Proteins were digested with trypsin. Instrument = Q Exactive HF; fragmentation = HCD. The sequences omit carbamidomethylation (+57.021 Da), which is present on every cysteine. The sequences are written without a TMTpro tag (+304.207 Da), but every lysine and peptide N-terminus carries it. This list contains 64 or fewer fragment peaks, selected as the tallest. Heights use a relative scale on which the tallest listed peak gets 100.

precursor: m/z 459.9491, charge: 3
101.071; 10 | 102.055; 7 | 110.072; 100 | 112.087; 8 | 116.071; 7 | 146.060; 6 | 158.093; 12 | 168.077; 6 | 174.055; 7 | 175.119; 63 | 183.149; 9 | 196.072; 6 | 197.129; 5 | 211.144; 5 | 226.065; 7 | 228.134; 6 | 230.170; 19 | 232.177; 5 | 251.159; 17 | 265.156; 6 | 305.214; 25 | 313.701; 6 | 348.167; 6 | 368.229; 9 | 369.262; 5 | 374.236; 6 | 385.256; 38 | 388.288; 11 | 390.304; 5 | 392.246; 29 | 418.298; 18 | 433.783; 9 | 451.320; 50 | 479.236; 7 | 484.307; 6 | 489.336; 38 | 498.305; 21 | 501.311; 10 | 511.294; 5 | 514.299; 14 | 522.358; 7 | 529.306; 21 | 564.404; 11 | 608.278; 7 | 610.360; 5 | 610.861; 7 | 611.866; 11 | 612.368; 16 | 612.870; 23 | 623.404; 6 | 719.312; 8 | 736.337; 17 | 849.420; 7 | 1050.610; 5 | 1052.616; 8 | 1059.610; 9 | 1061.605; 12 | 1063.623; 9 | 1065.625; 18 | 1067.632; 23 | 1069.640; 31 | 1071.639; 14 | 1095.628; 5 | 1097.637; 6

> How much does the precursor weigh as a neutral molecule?
Neutral mass: 1376.825 Da; formula: (m/z − 1.00728) × 3.

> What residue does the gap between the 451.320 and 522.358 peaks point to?
They sit 71.038 apart, and that matches alanine (A) (residue mass 71.037).

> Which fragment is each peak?
110.072 immonium H | 451.320 y1 | 489.336 b2 | 305.214 whole tag | 418.298 b1 | 522.358 y2 | 102.055 immonium E | 623.404 y3 | 313.701 b3++ | 390.304 a1

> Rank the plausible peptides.
#1 IAHETAK: 0.99

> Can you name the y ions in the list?
y1, y2 and y3.